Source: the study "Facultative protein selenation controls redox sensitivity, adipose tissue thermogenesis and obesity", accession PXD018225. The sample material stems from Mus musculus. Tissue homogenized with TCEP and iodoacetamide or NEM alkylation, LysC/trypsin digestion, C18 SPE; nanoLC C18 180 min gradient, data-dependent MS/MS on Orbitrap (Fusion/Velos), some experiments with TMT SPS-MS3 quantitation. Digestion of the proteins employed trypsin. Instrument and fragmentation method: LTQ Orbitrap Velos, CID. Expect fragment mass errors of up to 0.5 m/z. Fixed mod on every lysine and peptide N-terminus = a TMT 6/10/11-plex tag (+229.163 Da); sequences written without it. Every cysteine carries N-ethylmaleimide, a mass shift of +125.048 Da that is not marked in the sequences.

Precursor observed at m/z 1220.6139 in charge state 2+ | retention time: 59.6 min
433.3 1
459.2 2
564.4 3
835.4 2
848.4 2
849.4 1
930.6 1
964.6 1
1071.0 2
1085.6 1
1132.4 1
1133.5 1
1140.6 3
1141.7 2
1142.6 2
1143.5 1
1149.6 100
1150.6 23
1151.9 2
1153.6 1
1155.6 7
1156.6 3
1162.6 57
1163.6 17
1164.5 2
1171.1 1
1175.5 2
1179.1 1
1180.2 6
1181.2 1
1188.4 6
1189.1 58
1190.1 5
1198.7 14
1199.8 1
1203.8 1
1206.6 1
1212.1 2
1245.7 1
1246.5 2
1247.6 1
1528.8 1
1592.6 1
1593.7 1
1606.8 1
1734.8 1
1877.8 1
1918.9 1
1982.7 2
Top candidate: unknown